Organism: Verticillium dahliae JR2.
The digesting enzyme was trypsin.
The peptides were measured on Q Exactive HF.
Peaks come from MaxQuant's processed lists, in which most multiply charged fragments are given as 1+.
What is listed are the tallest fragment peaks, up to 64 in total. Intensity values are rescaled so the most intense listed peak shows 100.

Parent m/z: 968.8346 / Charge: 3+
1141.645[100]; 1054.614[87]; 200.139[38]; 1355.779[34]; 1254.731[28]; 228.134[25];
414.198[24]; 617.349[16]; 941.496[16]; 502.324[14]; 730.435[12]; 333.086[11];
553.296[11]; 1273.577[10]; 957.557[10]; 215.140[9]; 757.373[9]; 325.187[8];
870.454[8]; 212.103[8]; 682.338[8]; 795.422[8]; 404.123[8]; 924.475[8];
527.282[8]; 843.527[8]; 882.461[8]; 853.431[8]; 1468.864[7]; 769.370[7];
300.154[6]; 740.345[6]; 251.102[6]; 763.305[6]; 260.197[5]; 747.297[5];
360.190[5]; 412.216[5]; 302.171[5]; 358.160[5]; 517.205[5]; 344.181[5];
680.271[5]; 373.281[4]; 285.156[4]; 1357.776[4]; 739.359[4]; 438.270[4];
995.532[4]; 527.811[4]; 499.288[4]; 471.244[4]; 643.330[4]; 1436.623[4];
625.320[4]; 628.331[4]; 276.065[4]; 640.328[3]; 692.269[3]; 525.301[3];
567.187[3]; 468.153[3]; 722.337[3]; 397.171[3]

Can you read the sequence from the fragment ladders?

With a charge of 3+, the precursor at m/z 968.8346 amounts to 2903.482 Da as a neutral molecule.

The y ladder begins at 19.018 (water plus a proton) and is read from the C-terminus:
y2 260.197: +241.179 = a gap that could be K + L/I
y3 373.281: +113.084 = L/I
y4 502.324: +129.043 = E
y5 617.349: +115.025 = D
y6 730.435: +113.086 = L/I
y8 957.557: +227.122 = a gap that could be A + R, or L/I + N, or Q + V
y9 1054.614: +97.057 = P
y10 1141.645: +87.031 = S
y11 1254.731: +113.086 = L/I
y12 1355.779: +101.048 = T
y13 1468.864: +113.085 = L/I
Delta mass, final y ion to intact peptide (MH+): 1435.63 = a gap, not read here

Starting from a proton (1.007), the b series reads from the N-terminus:
b2 228.134: +227.127 = a gap that could be A + R, or L/I + N, or Q + V
b3 285.156: +57.022 = G
b4 414.198: +129.042 = E
b5 527.282: +113.084 = L/I
b6 628.331: +101.049 = T
b7 757.373: +129.042 = E
b8 870.454: +113.081 = L/I
b9 941.496: +71.042 = A
b ion 1273.577: +332.081 = a gap, not read here

From b 1273.577, y 1468.864 and the neutral mass: 163.06 = Y

Partial sequence: [227.127]GELTELA[332.081]YLTLSP[227.122]LDEL[241.179]. L is written for L/I.

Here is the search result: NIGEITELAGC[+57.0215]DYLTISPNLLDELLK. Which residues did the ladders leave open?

- NI: calculated 227.127, observed 227.127
- GC[+57.0215]D: calculated 332.079, observed 332.081
- NL: calculated 227.127, observed 227.122
- LK: calculated 241.179, observed 241.179
Calculated mass 2903.484 Da; observed 2903.482 Da.

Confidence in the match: 99%
Assignments:
260.197,y2
373.281,y3
502.324,y4
617.349,y5
730.435,y6
957.557,y8
1054.614,y9
527.811,y9(2+)
1141.645,y10
1254.731,y11
1355.779,y12
1468.864,y13
228.134,b2
285.156,b3
414.198,b4
527.282,b5
628.331,b6
757.373,b7
870.454,b8
941.496,b9
1273.577,b12
397.171,b4-NH3
739.359,b7-H2O
740.345,b7-NH3
853.431,b8-NH3
924.475,b9-NH3
200.139,a2
499.288,a5
212.103,PN internal
215.140,IT internal
276.065,C[+57.0215]D internal
300.154,IGE internal
302.171,TIS internal
325.187,PNL internal
333.086,GC[+57.0215]D internal
344.181,EIT internal
358.160,LDE internal
404.123,AGC[+57.0215]D internal
412.216,ISPN internal
438.270,PNLL internal
471.244,LLDE internal
553.296,PNLLD internal
682.338,PNLLDE internal